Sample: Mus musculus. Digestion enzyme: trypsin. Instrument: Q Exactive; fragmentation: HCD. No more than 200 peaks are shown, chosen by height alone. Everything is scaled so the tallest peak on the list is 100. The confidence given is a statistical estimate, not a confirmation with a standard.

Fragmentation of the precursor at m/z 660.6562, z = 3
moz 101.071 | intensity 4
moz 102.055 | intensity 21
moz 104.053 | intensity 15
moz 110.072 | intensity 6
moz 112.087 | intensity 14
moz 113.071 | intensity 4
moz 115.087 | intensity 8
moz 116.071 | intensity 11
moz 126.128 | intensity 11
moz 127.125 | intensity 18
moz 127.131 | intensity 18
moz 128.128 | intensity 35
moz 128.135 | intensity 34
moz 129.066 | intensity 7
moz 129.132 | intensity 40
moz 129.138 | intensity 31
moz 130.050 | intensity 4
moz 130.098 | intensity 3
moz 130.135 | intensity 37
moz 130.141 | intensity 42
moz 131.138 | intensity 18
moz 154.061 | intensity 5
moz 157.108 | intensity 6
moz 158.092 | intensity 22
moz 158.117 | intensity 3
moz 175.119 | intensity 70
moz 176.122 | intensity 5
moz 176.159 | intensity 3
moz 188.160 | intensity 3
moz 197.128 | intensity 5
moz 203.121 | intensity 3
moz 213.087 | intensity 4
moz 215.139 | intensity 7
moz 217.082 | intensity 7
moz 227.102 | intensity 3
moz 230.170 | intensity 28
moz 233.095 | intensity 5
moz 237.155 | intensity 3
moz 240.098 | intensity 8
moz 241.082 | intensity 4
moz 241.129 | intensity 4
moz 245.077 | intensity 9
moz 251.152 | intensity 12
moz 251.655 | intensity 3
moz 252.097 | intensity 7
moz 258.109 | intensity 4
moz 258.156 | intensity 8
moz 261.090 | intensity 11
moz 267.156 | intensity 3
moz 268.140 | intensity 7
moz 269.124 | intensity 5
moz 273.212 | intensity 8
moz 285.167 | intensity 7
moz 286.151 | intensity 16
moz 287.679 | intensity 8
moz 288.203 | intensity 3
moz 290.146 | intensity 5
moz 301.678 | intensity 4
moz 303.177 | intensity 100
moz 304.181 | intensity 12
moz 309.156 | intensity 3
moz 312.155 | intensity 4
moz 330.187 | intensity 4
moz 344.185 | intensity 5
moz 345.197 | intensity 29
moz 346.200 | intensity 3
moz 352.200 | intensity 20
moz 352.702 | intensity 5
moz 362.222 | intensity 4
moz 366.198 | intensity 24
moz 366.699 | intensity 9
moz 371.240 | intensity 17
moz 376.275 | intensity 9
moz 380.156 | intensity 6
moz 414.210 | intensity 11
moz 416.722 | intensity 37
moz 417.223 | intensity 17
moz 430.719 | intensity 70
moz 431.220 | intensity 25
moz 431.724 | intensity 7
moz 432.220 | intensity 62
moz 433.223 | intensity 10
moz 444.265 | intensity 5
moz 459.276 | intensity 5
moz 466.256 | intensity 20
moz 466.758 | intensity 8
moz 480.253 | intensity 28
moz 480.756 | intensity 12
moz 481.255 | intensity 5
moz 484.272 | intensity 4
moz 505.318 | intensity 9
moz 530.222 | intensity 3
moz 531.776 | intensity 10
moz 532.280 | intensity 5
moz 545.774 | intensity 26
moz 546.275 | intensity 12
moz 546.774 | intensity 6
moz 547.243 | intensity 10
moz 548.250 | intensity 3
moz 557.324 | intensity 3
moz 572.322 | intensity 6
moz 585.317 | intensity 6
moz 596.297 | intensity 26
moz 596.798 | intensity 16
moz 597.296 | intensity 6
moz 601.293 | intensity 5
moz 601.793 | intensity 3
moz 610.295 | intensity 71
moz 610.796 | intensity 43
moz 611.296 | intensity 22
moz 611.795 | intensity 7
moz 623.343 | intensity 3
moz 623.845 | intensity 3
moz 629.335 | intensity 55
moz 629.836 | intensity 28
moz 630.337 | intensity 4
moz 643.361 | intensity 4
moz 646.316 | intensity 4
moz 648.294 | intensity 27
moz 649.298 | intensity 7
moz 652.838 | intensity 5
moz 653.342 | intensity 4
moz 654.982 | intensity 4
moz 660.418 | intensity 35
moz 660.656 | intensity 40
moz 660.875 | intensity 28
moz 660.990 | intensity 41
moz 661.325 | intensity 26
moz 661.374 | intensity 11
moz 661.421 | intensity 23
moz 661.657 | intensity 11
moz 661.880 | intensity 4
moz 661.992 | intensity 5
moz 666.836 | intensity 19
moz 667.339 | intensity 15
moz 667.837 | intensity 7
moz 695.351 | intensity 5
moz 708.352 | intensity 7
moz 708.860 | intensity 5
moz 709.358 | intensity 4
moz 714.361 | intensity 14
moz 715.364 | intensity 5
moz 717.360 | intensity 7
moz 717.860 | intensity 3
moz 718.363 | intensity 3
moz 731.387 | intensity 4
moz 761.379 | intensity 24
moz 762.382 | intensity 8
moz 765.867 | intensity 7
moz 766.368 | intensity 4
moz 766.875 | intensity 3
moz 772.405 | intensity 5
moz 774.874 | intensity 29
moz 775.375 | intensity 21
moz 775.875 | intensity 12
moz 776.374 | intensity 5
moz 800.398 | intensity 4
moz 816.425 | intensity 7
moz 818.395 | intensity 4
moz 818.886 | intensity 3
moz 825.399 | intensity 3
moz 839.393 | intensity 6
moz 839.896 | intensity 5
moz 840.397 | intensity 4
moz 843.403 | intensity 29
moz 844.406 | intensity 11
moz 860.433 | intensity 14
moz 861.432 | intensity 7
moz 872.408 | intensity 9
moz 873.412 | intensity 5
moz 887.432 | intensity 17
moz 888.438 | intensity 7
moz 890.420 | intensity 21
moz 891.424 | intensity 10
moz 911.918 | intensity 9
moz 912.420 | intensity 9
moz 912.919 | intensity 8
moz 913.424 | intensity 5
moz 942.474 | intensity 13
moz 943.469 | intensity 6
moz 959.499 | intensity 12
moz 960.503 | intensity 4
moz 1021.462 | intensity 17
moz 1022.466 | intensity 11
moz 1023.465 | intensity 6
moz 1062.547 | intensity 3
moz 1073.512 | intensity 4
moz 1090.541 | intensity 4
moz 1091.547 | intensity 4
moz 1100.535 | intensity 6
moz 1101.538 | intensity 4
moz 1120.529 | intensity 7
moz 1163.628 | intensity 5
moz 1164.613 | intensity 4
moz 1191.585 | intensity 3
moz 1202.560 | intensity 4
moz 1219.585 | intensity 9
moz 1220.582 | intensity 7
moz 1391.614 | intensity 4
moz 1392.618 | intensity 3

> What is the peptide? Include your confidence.
(tmt)-DRTEEVMELTDEQR (99%)

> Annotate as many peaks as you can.
101.071 -> Imm-Q; 102.055 -> Imm-E; 104.053 -> Imm-M; 112.087 -> Imm-R-NH3; 126.128 -> tag reporter; 127.125 -> tag reporter; 127.131 -> tag reporter; 128.128 -> tag reporter; 128.135 -> tag reporter; 129.132 -> tag reporter; 129.138 -> tag reporter; 130.135 -> tag reporter; 130.141 -> tag reporter; 131.138 -> tag reporter; 157.108 -> y1-H2O; 158.092 -> y1-NH3; 175.119 -> y1; 176.122 -> y1 iso1; 197.128 -> internal LT-H2O; 215.139 -> internal LT; 217.082 -> internal TD; 230.170 -> cleaved tag; 233.095 -> internal ME-CO; 240.098 -> internal EQ-H2O; 245.077 -> internal DE; 251.152 -> b2^2; 251.655 -> b2^2 iso1; 258.109 -> internal EQ; 258.156 -> internal RT; 261.090 -> internal ME; 285.167 -> y2-H2O; 286.151 -> y2-NH3; 301.678 -> b3^2; 303.177 -> y2; 304.181 -> y2 iso1; 345.197 -> b1; 346.200 -> b1 iso1; 366.198 -> b4^2; 366.699 -> b4^2 iso1; 414.210 -> y3-H2O; 430.719 -> b5^2; 431.220 -> b5^2 iso1; 431.724 -> b5^2 iso2; 432.220 -> y3; 433.223 -> y3 iso1; 480.253 -> b6^2; 480.756 -> b6^2 iso1; 481.255 -> b6^2 iso2; 484.272 -> b2-NH3; 530.222 -> y4-NH3; 545.774 -> b7^2; 546.275 -> b7^2 iso1; 546.774 -> b7^2 iso2; 547.243 -> y4; 548.250 -> y4 iso1; 585.317 -> b3-NH3; 601.293 -> b8-H2O^2; 601.793 -> b8-H2O^2 iso1; 610.295 -> b8^2; 610.796 -> b8^2 iso1; 611.296 -> b8^2 iso2; 611.795 -> b8^2 iso3; 648.294 -> y5; 649.298 -> y5 iso1; 654.982 -> precursor-NH3^3; 660.656 -> precursor^3; 660.990 -> precursor^3 iso1; 661.325 -> precursor^3 iso2; 661.657 -> precursor^3 iso3; 666.836 -> b9^2; 667.339 -> b9^2 iso1; 667.837 -> b9^2 iso2; 708.352 -> b10-H2O^2; 714.361 -> b4-NH3; 715.364 -> b4-NH3 iso1; 717.360 -> b10^2; 717.860 -> b10^2 iso1; 718.363 -> b10^2 iso2; 731.387 -> b4; 761.379 -> y6; 762.382 -> y6 iso1; 765.867 -> b11-H2O^2; 766.368 -> b11-H2O^2 iso1; 766.875 -> b11-H2O^2 iso2; 774.874 -> b11^2; 775.375 -> b11^2 iso1; 775.875 -> b11^2 iso2; 776.374 -> b11^2 iso3; 839.393 -> b12^2; 839.896 -> b12^2 iso1; 840.397 -> b12^2 iso2; 843.403 -> b5-NH3; 844.406 -> b5-NH3 iso1; 860.433 -> b5; 861.432 -> b5 iso1; 872.408 -> y7-H2O; 873.412 -> y7-H2O iso1; 890.420 -> y7; 891.424 -> y7 iso1; 942.474 -> b6-NH3; 959.499 -> b6; 960.503 -> b6 iso1; 1021.462 -> y8; 1022.466 -> y8 iso1; 1023.465 -> y8 iso2; 1062.547 -> a7; 1073.512 -> b7-NH3; 1090.541 -> b7; 1091.547 -> b7 iso1; 1120.529 -> y9; 1191.585 -> a8; 1202.560 -> b8-NH3; 1219.585 -> b8; 1220.582 -> b8 iso1

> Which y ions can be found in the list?
y1, y2, y3, y4, y5, y6, y7, y8 and y9.